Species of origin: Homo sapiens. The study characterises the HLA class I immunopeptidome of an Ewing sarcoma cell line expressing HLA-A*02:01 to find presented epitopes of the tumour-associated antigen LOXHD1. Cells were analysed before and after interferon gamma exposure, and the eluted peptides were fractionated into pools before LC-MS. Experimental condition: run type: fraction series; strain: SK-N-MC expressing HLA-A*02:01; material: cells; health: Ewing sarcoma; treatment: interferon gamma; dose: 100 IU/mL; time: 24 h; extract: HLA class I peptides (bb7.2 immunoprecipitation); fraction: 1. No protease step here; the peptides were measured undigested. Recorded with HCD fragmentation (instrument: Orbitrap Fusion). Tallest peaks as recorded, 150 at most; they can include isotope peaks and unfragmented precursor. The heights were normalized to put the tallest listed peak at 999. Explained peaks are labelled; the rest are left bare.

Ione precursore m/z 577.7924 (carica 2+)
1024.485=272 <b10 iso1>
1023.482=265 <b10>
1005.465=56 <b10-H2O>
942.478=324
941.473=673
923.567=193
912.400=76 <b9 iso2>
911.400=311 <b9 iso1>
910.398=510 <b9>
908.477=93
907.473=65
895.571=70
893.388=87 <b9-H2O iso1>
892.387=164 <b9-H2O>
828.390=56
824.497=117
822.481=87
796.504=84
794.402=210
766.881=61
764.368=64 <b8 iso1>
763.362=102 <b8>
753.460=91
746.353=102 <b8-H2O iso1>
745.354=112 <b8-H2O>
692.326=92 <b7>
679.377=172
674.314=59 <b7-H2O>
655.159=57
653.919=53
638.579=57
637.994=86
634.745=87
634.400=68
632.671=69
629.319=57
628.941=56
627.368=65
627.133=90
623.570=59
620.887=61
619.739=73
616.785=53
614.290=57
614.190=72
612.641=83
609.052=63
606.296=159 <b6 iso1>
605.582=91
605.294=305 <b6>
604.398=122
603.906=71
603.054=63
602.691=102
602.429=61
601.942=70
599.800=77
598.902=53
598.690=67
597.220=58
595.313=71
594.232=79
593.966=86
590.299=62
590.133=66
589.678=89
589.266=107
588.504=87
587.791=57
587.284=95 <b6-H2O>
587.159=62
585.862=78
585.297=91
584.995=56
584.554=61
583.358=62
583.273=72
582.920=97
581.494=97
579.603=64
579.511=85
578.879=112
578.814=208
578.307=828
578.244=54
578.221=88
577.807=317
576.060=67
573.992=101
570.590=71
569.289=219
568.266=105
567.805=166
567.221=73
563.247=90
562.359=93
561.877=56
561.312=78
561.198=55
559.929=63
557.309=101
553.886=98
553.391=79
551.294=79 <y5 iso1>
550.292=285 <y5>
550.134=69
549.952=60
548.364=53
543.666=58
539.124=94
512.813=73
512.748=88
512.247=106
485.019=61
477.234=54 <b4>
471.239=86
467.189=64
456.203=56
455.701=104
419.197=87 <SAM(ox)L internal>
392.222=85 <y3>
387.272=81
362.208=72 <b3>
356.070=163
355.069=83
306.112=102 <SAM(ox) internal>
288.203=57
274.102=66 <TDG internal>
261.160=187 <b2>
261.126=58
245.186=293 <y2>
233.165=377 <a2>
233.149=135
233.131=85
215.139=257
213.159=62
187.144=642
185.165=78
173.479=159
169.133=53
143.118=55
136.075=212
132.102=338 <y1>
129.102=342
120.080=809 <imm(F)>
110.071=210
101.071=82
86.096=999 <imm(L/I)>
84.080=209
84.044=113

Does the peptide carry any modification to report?
Yes (oxidation on M9).

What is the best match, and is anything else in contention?
FLTDGASAM(ox)LI (prob. 0.99)

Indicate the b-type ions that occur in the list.
b2, b3, b4, b6, b7, b8, b9 and b10.

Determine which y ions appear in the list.
y1, y2, y3 and y5.

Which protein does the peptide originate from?
Trifunctional enzyme subunit beta, mitochondrial (HADHB, P55084), residues 310 to 320.